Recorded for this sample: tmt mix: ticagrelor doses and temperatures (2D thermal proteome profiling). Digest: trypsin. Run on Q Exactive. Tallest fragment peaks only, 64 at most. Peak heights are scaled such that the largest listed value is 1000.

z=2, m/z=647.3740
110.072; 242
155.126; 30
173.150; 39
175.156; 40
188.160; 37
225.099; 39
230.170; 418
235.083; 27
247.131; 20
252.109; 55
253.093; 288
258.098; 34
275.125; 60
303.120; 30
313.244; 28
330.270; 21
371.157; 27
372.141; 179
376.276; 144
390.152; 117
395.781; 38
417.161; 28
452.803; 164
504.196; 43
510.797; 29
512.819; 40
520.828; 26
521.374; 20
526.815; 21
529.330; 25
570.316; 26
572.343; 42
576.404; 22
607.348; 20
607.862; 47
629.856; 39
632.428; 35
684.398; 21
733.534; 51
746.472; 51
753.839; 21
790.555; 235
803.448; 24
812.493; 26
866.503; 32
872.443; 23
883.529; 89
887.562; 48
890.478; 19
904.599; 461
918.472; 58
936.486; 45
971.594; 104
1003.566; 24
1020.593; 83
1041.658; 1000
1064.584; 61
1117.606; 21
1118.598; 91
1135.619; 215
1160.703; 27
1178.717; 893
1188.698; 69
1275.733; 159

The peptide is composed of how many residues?
It contains 7 residues.

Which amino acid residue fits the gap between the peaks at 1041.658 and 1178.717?
The interval measures 137.059 and matches histidine (H), residue mass 137.059.

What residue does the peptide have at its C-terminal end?
Lysine, K.

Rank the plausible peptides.
DHHNGK[+229.1629]K[+229.1629]
ID confidence: 99%

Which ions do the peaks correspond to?
| m/z | ion |
|---|---|
| 376.28 | y1 |
| 733.53 | y2 |
| 790.56 | y3 |
| 904.60 | y4 |
| 452.80 | y4²⁺ |
| 1041.66 | y5 |
| 1178.72 | y6 |
| 253.09 | b2 |
| 390.15 | b3 |
| 504.20 | b4 |
| 918.47 | b6 |
| 512.82 | y5-NH3²⁺ |
| 235.08 | b2-H2O |
| 372.14 | b3-H2O |
| 225.10 | a2 |
| 890.48 | a6 |
| 247.13 | int HH-CO |
| 252.11 | int HN |
| 275.13 | int HH |
| 529.33 | int NGK[+229.1629] |
| 110.07 | imm. H |
| 230.17 | intact tag |

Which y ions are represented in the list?
y1, y2, y3, y4, y5 and y6.